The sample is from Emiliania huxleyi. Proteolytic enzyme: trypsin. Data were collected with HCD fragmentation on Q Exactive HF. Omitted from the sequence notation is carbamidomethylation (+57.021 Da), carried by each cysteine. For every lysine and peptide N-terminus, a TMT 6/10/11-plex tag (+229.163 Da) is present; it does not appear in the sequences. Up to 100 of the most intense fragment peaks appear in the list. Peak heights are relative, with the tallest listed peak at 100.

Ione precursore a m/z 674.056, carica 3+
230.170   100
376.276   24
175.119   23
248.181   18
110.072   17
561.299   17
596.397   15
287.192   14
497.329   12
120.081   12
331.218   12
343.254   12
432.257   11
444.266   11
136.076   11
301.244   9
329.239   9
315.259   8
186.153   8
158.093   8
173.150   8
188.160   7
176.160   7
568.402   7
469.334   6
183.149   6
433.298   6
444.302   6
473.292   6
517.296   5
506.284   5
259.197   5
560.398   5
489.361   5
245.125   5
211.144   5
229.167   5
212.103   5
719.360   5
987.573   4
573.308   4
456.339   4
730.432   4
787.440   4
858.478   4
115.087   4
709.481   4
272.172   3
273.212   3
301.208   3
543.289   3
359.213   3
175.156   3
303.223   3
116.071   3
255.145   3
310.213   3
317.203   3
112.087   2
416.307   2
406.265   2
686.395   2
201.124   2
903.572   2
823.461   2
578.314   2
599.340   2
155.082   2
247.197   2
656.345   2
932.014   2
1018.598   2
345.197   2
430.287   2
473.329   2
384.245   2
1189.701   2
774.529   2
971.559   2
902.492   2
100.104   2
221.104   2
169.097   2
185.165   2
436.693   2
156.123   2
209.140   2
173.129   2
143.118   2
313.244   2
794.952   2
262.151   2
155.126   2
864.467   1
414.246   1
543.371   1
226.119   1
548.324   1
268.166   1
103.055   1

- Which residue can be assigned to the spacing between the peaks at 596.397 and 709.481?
  With a residue mass of 113.084, leucine or isoleucine (L/I) matches the gap of 113.084.

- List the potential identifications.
  - GPLVIYDKDEGISR	secure, 99%

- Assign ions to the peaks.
  175.12	y1
262.15	y2
432.26	y4
561.30	y5
517.30	y7++
656.35	y9++
287.19	b1
384.25	b2
497.33	b3
596.40	b4
709.48	b5
987.57	b7
730.43	b9++
794.95	b10++
823.46	b11++
158.09	y1-NH3
245.13	y2-NH3
414.25	y4-H2O
543.29	y5-H2O
858.48	y13-H2O++
259.20	a1
469.33	a3
568.40	a4
310.21	int(PLV)
112.09	immonium R-NH3
136.08	immonium Y
230.17	whole tag

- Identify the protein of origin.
  Large ribosomal subunit protein uL4 C-terminal domain-containing protein (EHUX00137_LOCUS35059, A0A7S3TA72), residues 211 to 224; it is shared, with other genes numbering 1.